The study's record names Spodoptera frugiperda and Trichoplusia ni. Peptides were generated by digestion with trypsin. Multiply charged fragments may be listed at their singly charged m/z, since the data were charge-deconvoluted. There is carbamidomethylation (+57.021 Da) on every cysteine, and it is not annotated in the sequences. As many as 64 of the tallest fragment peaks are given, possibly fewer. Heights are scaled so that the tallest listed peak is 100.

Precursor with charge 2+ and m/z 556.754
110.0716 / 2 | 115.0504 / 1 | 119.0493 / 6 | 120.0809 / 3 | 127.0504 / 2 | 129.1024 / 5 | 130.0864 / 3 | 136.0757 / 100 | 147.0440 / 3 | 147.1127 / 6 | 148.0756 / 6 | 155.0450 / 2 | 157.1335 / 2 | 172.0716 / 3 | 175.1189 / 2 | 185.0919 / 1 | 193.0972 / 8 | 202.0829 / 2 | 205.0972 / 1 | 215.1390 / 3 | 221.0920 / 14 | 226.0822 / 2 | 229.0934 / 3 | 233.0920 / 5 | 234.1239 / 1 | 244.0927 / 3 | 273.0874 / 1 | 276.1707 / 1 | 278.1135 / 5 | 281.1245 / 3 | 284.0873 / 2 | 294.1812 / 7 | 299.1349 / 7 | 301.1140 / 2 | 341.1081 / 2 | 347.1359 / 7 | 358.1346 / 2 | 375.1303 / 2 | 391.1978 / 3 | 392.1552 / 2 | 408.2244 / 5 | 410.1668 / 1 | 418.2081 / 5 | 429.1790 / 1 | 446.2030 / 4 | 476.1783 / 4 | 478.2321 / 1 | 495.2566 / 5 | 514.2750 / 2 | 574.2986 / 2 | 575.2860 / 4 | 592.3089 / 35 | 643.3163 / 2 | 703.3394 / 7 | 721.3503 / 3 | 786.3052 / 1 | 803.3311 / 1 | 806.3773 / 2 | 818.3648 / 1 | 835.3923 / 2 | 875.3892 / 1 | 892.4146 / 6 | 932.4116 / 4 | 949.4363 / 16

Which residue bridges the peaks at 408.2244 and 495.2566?
A gap of 87.0322 fits serine (S), residue mass 87.0320.

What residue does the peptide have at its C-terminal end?
Lysine, K.

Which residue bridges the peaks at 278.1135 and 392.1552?
Gap 114.0417: asparagine (N), residue mass 114.0429.

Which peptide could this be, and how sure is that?
1. YGGNEPSNFK - very high

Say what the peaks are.
internal GG 115.0504
imm(F) 120.0809
y1-H2O 129.1024
y1-NH3 130.0864
imm(Y) 136.0757
y1 147.1127
internal GN 172.0716
internal PS 185.0919
a2 193.0972
internal SN 202.0829
b2 221.0920
internal NE-H2O 226.0822
internal GGN 229.0934
internal NE 244.0927
y2-H2O 276.1707
b3 278.1135
internal PSN-H2O 281.1245
y2 294.1812
internal PSN 299.1349
internal GNE 301.1140
internal GGNE 358.1346
b4-NH3 375.1303
y3-NH3 391.1978
b4 392.1552
y3 408.2244
internal PSNF 446.2030
y4-NH3 478.2321
y4 495.2566
y5-H2O 574.2986
y5-NH3 575.2860
y5 592.3089
y6-H2O 703.3394
y6 721.3503
y7-NH3 818.3648
y7 835.3923
y8-NH3 875.3892
y8 892.4146
y9-NH3 932.4116
y9 949.4363